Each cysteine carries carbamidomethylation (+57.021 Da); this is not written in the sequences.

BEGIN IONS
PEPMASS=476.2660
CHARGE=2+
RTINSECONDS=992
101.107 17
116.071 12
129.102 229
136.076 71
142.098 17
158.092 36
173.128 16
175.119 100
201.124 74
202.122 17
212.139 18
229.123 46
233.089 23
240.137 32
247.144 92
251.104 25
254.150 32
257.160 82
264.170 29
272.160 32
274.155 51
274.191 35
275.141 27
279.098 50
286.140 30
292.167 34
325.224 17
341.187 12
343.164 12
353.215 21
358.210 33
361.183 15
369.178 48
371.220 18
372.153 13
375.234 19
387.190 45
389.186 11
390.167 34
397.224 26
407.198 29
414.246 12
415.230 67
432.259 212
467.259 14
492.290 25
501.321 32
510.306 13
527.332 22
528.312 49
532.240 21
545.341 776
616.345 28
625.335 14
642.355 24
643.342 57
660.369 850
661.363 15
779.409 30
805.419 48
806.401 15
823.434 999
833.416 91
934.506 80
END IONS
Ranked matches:
- KYDLGTVR (75%)
Peak assignments: 101.107 (a1) | 136.076 (immonium Y) | 158.092 (y1-NH3) | 173.128 (internal-TV-CO) | 175.119 (y1) | 201.124 (internal-TV) | 251.104 (internal-YD-CO) | 254.150 (internal-LGT-H2O) | 257.160 (y2-NH3) | 264.170 (a2) | 272.160 (internal-LGT) | 274.155 (b2-H2O) | 274.191 (y2) | 275.141 (b2-NH3) | 279.098 (internal-YD) | 286.140 (internal-DLG) | 292.167 (b2) | 358.210 (y3-NH3) | 375.234 (y3) | 387.190 (internal-DLGT) | 389.186 (b3-H2O) | 390.167 (b3-NH3) | 407.198 (b3) | 414.246 (y4-H2O) | 415.230 (y4-NH3) | 432.259 (y4) | 467.259 (prec-H2O(2+)) | 527.332 (y5-H2O) | 528.312 (y5-NH3) | 545.341 (y5) | 642.355 (y6-H2O) | 643.342 (y6-NH3) | 660.369 (y6) | 805.419 (y7-H2O) | 806.401 (y7-NH3) | 823.434 (y7)

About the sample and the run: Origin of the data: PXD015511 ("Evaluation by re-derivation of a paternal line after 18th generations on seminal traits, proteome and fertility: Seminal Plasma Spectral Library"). Biological source: Oryctolagus cuniculus. The sample: strain: paternal line R; material: seminal plasma; extract: 1D SDS-PAGE gel slices, in-gel trypsin digest. The protease here was trypsin. The peptides were measured on TripleTOF 5600.